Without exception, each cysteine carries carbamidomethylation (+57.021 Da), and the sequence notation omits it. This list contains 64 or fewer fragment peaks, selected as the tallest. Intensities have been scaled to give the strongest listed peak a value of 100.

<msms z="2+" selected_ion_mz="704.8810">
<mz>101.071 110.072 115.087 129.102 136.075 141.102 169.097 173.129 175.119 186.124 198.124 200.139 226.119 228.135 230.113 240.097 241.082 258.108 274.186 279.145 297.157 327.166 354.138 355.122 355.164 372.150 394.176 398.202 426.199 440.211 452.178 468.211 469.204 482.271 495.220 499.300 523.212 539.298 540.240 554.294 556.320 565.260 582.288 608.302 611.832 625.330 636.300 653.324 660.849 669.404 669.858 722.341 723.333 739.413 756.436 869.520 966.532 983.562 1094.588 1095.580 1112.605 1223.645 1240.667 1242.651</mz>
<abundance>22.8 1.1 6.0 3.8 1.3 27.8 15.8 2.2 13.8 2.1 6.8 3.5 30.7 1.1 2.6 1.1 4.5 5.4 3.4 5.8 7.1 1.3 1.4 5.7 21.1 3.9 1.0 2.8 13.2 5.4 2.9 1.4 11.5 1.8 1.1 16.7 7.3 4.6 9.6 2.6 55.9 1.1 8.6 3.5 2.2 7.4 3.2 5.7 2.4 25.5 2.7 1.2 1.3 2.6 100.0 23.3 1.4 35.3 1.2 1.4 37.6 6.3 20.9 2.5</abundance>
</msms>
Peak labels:
175.119 → y1 +R
274.186 → y2 +V
499.300 → y4 +PQ
556.320 → y5 +G
669.404 → y6 +L
756.436 → y7 +S
869.520 → y8 +I
983.562 → y9 +N
1112.605 → y10 +E
1240.667 → y11 +Q
169.097 → b2 +AP
297.157 → b3 +Q
426.199 → b4 +E
540.240 → b5 +N
653.324 → b6 +I
482.271 → y4-NH3
539.298 → y5-NH3
739.413 → y7-NH3
966.532 → y9-NH3
1094.588 → y10-H2O
1095.580 → y10-NH3
1223.645 → y11-NH3
611.832 → y11-H2O++
660.849 → y12-NH3++
279.145 → b3-H2O
523.212 → b5-NH3
636.300 → b6-NH3
722.341 → b7-H2O
723.333 → b7-NH3
141.102 → a2
398.202 → a4
625.330 → a6
198.124 → int. PQ-CO
200.139 → int. NI-CO
226.119 → int. PQ
228.135 → int. NI
230.113 → int. QE-CO
240.097 → int. QE-H2O
258.108 → int. QE
354.138 → int. QEN-H2O
355.164 → int. PQE
372.150 → int. QEN
469.204 → int. PQEN
582.288 → int. PQENI
101.071 → imm(Q)
Ranked matches:
1. APQENISLGPQVR (99%)
PTMs: none
Formula: C60H101N19O20
Calculated monoisotopic mass: 1407.7470 Da
Precursor error: +0.3 ppm
Backbone bonds with an ion: 10 of 12
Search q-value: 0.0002
Species: Verticillium dahliae
Residues the ladder does not order: A1-P2, P10-Q11

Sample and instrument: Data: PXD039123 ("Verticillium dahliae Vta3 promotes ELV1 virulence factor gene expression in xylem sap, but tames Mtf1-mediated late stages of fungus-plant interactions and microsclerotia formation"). Species sampled: Verticillium dahliae JR2. The study examines how the transcription factor Vta3 of the tomato wilt fungus Verticillium dahliae controls virulence genes and the regulator Mtf1. For proteomics, GFP-Trap pull-downs from the wild type, a free-GFP strain and a Vta3-GFP strain tested whether Mtf1 co-purifies with Vta3. The sample: strain: JR2; material: mycelium; medium: potato dextrose medium; time: 5 days growth; extract: GFP-Trap pull-down eluate. Peptides were generated by digestion with trypsin. Run on Q Exactive HF. Charge deconvolution was applied to those fragments whose charge was readable.